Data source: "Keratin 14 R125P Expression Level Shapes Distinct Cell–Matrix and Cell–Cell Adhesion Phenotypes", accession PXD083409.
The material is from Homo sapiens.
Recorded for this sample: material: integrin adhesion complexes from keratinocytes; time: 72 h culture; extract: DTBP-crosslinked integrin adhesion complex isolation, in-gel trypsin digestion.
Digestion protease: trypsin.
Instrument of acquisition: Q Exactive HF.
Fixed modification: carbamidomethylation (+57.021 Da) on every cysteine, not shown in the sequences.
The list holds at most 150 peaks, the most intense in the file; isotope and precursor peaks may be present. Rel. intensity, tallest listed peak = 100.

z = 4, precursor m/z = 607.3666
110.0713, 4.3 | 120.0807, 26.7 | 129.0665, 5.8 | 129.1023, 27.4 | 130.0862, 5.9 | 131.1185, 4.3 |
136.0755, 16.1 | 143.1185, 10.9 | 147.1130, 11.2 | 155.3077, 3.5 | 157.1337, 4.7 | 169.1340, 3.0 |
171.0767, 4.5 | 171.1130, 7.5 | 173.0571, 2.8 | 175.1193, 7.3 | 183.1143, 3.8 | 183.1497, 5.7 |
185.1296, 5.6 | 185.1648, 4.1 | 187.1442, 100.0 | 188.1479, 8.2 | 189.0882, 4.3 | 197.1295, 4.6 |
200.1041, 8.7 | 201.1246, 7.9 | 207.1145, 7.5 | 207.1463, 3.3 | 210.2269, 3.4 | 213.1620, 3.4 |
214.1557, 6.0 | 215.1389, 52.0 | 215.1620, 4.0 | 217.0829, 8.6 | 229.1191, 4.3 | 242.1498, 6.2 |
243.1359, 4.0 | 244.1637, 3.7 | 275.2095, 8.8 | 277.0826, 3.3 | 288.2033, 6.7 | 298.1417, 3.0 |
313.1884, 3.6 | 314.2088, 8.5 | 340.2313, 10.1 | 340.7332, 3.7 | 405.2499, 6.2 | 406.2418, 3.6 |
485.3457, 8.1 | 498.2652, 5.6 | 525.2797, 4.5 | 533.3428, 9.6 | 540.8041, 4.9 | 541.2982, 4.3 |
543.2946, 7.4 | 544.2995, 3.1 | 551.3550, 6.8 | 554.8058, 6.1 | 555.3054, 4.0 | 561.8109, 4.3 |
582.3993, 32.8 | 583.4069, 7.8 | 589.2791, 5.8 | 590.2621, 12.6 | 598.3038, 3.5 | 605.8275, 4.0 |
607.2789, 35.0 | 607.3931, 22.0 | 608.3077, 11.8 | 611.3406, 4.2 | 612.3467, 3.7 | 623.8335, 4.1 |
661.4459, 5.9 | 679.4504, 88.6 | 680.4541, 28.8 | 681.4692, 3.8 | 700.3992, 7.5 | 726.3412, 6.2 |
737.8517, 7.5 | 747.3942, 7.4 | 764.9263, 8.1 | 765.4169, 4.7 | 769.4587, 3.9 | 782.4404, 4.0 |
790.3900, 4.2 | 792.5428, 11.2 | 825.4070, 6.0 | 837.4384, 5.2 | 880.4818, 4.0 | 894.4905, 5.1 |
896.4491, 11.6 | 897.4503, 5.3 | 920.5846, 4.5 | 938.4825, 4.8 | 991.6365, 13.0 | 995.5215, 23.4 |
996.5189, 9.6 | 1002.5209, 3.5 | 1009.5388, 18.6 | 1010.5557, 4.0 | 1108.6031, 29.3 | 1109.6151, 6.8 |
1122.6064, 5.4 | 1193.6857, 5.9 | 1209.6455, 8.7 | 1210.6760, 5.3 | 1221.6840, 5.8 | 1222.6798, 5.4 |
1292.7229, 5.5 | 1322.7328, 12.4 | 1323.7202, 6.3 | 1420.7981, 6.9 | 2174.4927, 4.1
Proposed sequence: TLVAVERPLDDIIAQLPPPIKK (confident, 99%)
Modified residues: none; Formula: C112H192N28O31; Share of listed intensity explained: 50%; Bond coverage: 13 of 21; Species: Homo sapiens
Matched peaks: 187.1442 = a2; 679.4504 = y6; 215.1389 = b2; 582.3993 = y5; 680.4541 = y6 isotope; 129.1023 = y1-H2O; 991.6365 = y9; 1322.7328 = b12; 792.5428 = y7; 147.1130 = y1; 143.1185 = internal-VA-CO; 340.2313 = y6²⁺; 533.3428 = internal-PPPIK; 275.2095 = y2; 1209.6455 = b11; 200.1041 = internal-AQ; 314.2088 = b3; 188.1479 = a2 isotope; 485.3457 = y4; 201.1246 = internal-VE-CO; 583.4069 = y5 isotope; 171.1130 = internal-VA; 405.2499 = internal-LPPP; 242.1498 = internal-QL; 214.1557 = internal-QL-CO; 130.0862 = y1-NH3; 185.1296 = internal-IA; 157.1337 = internal-IA-CO; 197.1295 = b2-H2O; 920.5846 = y8; 229.1191 = internal-VE; 185.1648 = internal-LV-CO; 769.4587 = b7; 340.7332 = y6²⁺ isotope; 313.1884 = internal-IAQ; 213.1620 = internal-LV